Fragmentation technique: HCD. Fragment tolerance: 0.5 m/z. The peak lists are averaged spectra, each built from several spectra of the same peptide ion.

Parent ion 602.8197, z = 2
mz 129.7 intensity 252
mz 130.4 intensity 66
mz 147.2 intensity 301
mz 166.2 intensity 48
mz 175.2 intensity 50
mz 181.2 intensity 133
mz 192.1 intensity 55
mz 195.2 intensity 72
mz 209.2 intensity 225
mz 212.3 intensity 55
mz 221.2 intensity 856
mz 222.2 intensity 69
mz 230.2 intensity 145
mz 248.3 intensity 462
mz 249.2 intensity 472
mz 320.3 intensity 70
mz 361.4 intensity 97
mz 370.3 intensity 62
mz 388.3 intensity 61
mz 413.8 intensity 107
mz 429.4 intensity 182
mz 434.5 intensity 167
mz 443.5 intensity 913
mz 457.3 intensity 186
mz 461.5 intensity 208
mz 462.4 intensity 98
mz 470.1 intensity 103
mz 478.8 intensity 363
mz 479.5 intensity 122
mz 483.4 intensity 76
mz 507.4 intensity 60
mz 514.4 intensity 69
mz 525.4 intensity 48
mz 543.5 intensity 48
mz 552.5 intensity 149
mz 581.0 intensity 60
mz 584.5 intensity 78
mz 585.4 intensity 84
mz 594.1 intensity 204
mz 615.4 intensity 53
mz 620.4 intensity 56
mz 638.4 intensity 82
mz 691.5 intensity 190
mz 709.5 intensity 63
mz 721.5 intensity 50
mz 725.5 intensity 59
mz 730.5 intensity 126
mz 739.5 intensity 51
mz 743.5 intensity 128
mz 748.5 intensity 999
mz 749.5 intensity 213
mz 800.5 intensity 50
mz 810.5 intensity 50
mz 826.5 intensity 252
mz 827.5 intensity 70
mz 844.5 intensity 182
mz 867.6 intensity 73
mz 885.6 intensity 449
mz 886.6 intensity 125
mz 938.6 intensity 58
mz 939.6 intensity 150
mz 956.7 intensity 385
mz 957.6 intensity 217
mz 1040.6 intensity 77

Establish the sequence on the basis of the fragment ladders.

For the precursor at m/z 602.8197 in charge state 2+, the neutral mass is 1203.625 Da.

y series, read from the C-terminus, beginning at water plus a proton (19.018):
y1 147.2: +128.2 = K/Q
y2 248.3: +101.1 = T
y3 361.4: +113.1 = L/I
y4 462.4: +101.0 = T
y6 691.5: +229.1 = a gap that could be D + N, or K/Q + T
y7 748.5: +57.0 = G
y8 885.6: +137.1 = H
y9 956.7: +71.1 = A
Last y -> MH+ (whole peptide): 247.9 = a gap that could be F + T, or M(+15.99) + T

Beginning at a proton (1.007), read the b ions from the N-terminus:
b2 249.2: +248.2 = a gap that could be F + T, or M(+15.99) + T
b3 320.3: +71.1 = A
b4 457.3: +137.0 = H
b5 514.4: +57.1 = G
b6 615.4: +101.0 = T
b7 743.5: +128.1 = K/Q
b8 844.5: +101.0 = T
b9 957.6: +113.1 = L/I
(MH+ - H2O) less the final b ion: 229.0 = a gap that could be D + N, or K/Q + T

These steps get as far as [248.2 Da]AHGT(K/Q)TLT(K/Q), leaving the gaps open. Mass does not tell L from I, so L stands for either.

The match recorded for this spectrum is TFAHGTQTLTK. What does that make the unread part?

TF weighs 248.116, for the gap of 248.2.
Peptide mass: 1203.625 Da (calculated).

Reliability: 99%
Assigned peaks: y1 = 147.2, a2 = 221.2, y2-H2O = 230.2, y2 = 248.3, b2 = 249.2, b3 = 320.3, y3 = 361.4, a4 = 429.4, y8-H2O++ = 434.5, y8++ = 443.5, b4 = 457.3, y4 = 462.4, y9++ = 478.8, b5 = 514.4, y10++ = 552.5, parent-H2O++ = 594.1, b6 = 615.4, y6 = 691.5, b7-H2O = 725.5, y7-H2O = 730.5, b7 = 743.5, y7 = 748.5, y7 13C = 749.5, b8-H2O = 826.5, b8 = 844.5, y8-H2O = 867.6, y8 = 885.6, y8 13C = 886.6, y9-H2O = 938.6, b9-H2O or y9-NH3 = 939.6, y9 = 956.7, b9 = 957.6, b10-H2O = 1040.6